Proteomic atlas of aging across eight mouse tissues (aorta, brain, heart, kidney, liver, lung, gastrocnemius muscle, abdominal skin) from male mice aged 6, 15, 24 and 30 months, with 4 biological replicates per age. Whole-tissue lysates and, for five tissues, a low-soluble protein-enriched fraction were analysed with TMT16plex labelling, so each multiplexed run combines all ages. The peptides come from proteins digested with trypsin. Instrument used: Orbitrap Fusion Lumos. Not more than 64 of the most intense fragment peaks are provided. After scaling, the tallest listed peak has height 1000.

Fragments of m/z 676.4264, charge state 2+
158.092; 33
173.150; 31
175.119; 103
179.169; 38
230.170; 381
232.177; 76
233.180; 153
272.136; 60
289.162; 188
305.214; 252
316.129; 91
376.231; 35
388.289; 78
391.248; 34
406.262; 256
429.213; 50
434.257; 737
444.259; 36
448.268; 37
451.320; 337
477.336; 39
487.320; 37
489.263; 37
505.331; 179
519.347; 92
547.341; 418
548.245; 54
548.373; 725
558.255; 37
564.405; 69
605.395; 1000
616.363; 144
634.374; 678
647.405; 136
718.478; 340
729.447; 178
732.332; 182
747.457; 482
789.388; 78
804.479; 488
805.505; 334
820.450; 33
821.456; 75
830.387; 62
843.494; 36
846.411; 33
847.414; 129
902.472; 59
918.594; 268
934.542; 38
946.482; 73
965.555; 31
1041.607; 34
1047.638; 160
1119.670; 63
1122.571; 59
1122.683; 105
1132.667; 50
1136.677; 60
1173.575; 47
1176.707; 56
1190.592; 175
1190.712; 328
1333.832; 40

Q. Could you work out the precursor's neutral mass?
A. Result 1350.838 Da; calc: (m/z − 1.00728) × 2.

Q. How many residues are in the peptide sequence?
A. Its length is 7 residues.

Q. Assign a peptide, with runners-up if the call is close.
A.
1. (+304.21)-ELSLGPK(+304.21)	99%

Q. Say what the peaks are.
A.
mz,ion
451.320,y1
548.373,y2
605.395,y3
718.478,y4
805.505,y5
918.594,y6
434.257,b1
547.341,b2
634.374,b3
747.457,b4
804.479,b5
616.363,b3-H2O
729.447,b4-H2O
406.262,a1
519.347,a2
305.214,tag ion